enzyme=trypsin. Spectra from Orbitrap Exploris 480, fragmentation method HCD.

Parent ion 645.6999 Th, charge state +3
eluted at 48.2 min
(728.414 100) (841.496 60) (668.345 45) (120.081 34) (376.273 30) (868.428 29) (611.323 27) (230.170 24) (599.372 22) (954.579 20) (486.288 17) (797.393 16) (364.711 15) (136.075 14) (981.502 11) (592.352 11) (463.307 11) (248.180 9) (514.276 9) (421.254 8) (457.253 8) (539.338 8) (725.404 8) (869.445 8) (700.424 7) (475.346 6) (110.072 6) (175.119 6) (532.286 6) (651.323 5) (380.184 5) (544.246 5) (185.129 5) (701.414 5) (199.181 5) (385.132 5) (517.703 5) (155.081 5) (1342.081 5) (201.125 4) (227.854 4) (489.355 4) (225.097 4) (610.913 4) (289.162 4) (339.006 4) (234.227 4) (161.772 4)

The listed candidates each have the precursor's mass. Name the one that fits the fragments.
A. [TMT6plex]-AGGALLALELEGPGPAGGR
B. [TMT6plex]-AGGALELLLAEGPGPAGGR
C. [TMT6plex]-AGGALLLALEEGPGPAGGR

Answer: B
b and y ion matches: 10 for A, 15 for B and 10 for C.

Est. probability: 0.99
Peak labels: {"internal GP": 155.081, "y1": 175.119, "internal AL": 185.129, "cleaved tag": 230.170, "y3": 289.162, "y5": 457.253, "b4": 486.288, "y6": 514.276, "b5": 599.372, "y7": 611.323, "y8-NH3": 651.323, "y8": 668.345, "a6": 700.424, "y15^2+": 725.404, "b6": 728.414, "y9": 797.393, "b7": 841.496, "y10": 868.428, "b8": 954.579, "y11": 981.502}